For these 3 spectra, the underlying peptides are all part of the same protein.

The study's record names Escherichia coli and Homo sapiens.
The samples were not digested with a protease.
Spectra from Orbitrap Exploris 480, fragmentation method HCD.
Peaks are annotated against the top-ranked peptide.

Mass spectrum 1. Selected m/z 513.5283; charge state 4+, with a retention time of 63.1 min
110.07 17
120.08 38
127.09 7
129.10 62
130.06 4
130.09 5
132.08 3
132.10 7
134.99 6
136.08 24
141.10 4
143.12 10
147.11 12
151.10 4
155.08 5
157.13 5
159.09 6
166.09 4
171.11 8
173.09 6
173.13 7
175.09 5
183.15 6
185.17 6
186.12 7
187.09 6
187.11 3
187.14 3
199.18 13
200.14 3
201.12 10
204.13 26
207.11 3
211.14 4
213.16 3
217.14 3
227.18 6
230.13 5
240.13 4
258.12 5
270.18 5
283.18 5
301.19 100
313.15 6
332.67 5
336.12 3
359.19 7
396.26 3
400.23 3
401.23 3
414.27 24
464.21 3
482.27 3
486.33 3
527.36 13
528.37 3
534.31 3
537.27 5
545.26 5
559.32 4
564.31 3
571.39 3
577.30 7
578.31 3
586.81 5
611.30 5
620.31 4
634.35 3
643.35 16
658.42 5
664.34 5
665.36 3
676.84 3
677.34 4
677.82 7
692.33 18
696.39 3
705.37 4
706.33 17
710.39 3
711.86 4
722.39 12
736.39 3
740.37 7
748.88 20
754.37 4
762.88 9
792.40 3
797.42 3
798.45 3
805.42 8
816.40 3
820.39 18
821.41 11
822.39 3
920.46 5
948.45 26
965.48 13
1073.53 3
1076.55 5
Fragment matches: 120.08 Imm-F; 127.09 int. PG-CO; 129.10 y1-H2O; 130.09 y1-NH3; 136.08 Imm-Y; 143.12 int. GI-CO; 147.11 y1; 151.10 y3++; 155.08 int. PG; 159.09 Imm-W; 171.11 int. GI; 175.09 a2; 183.15 int. LP-CO; 186.12 y2-H2O; 187.11 y2-NH3; 199.18 int. II-CO; 204.13 y2; 211.14 int. LP; 227.18 int. II; 283.18 y3-H2O; 301.19 y3; 336.12 int. YDG; 359.19 b3; 414.27 y4; 527.36 y5; 611.30 b9-H2O++; 620.31 b9++; 664.34 a5; 677.82 b10++; 692.33 b5; 706.33 b11++; 754.37 b12-NH3++; 762.88 b12++; 792.40 a6; 820.39 b6; 920.46 a7; 948.45 b7; 1076.55 b8
Plausible peptides:
1) AMRWFQQKYDGIILPGK: 99%

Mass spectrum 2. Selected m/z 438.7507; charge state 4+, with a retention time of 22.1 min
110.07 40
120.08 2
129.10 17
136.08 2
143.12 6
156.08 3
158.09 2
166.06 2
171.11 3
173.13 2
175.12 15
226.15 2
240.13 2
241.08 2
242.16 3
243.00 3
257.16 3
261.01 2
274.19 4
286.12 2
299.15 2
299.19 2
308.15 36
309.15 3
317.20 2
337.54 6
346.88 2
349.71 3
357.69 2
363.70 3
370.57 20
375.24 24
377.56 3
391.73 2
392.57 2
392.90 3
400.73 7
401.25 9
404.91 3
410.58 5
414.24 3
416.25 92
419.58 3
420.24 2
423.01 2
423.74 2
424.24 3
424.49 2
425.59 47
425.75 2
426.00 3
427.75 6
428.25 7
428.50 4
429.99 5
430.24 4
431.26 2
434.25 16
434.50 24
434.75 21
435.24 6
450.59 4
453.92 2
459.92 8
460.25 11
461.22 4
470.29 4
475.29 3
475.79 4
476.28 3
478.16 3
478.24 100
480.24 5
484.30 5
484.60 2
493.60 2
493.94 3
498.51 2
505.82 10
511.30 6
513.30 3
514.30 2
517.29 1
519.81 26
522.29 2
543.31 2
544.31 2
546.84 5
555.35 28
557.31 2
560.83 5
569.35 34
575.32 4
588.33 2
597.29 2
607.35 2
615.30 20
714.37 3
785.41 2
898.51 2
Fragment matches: 110.07 Imm-H; 143.12 a2; 158.09 y1-NH3; 171.11 b2; 175.12 y1; 241.08 int. HC; 242.16 b4++; 257.16 y2-NH3; 274.19 y2; 299.15 y5-H2O++; 299.19 b5++; 308.15 y5++; 346.88 b9+++; 357.69 y6++; 363.70 b6++; 375.24 y3; 424.49 y14++++; 425.59 b11+++; 427.75 b7++; 434.25 parent-H2O++++; 434.50 parent-NH3++++; 434.75 parent-NH3++++ 13C; 459.92 b12+++; 460.25 b12+++ 13C; 475.29 b8-H2O++; 478.24 y4; 484.30 b8++; 493.60 b13+++; 493.94 b13+++ 13C; 511.30 b9-NH3++; 519.81 b9++; 560.83 b10-NH3++; 569.35 b10++; 597.29 y5-H2O; 615.30 y5; 714.37 y6; 785.41 y7
Plausible peptides:
1) GIRRNEKIAVHCTVR: 99%

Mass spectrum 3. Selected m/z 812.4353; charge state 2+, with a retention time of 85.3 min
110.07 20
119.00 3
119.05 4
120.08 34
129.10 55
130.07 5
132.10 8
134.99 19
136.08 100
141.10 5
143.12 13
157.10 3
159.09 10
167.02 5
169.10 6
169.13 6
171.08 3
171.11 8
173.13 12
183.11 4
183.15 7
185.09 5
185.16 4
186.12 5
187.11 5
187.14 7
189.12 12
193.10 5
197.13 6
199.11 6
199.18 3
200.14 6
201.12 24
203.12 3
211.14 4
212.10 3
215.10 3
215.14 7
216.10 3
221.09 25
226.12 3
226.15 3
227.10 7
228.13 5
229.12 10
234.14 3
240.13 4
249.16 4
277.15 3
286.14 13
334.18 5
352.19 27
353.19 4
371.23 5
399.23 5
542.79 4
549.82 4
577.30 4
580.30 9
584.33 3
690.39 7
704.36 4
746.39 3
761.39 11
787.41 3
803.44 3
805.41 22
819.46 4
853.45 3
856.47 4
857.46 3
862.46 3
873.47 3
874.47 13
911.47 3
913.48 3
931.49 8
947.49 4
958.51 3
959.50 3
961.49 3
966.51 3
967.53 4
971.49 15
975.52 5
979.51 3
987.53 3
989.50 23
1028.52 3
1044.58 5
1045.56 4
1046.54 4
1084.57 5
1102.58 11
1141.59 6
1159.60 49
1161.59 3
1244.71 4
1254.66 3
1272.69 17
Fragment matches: 132.10 y1; 136.08 Imm-Y; 157.10 int. PS-CO; 171.11 y2-H2O; 185.09 int. PS; 189.12 y2; 193.10 int. YG-CO; 201.12 a2; 221.09 int. YG; 229.12 b2; 249.16 int. IY-CO; 277.15 int. IY; 286.14 b3; 334.18 y3-H2O; 352.19 y3; 371.23 a4; 399.23 b4; 542.79 b10-H2O++; 580.30 b11++; 690.39 b6; 803.44 parent-H2O++; 805.41 b7; 819.46 y8; 971.49 b9-H2O; 989.50 b9; 1084.57 b10-H2O; 1102.58 b10; 1141.59 b11-H2O; 1159.60 b11; 1272.69 b12
Plausible peptides:
1) DLGIKYDPSIGIYGL: 99%

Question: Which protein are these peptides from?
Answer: Large ribosomal subunit protein uL5 (RPL11, P62913, Homo sapiens).

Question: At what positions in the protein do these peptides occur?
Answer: GIRRNEKIAVHCTVR (61-75), DLGIKYDPSIGIYGL (114-128), AMRWFQQKYDGIILPGK (162-178).

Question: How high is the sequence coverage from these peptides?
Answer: Sequence coverage: 47/178 residues, 26%.